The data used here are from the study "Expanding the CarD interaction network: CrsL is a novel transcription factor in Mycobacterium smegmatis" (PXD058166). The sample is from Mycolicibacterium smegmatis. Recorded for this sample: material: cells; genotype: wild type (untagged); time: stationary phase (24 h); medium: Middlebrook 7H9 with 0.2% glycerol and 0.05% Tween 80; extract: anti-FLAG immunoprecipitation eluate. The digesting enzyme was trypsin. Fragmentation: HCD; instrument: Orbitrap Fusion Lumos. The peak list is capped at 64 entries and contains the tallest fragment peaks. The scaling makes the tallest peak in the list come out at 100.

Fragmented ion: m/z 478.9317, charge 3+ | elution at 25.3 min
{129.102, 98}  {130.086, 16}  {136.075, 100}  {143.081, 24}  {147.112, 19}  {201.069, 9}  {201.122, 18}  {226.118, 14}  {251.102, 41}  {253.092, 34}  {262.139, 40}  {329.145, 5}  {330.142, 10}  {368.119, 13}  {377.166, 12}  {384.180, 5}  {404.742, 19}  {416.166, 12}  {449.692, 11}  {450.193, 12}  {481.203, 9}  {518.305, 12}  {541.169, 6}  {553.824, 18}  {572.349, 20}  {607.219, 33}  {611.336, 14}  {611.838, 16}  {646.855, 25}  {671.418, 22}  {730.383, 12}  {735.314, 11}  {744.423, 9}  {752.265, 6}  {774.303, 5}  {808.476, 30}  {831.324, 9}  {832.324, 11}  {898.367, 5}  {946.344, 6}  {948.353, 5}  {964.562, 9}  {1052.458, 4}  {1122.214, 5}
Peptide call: AAADAAGVHVVINAR, high
Modifications: none; Chemical formula: C61H103N21O19; Calculated monoisotopic mass: 1433.7739 Da; Error: -0.4 ppm; Backbone bonds with an ion: 8 of 14; From protein: Transferase (MSMEG_0422, A0QPJ7); Protein positions: 142-156; Species: Mycolicibacterium smegmatis; Measured neutral mass: 1433.773 Da
Fragment matches: 572.349 y5, 671.418 y6 +V, 808.476 y7 +H, 404.742 y7++, 964.562 y9 +GV, 518.305 y10++ +A, 553.824 y11++ +A, 611.336 y12++ +D, 646.855 y13++ +A, 143.081 b2 +AA, 329.145 b4 +AD, 611.838 y12++ iso1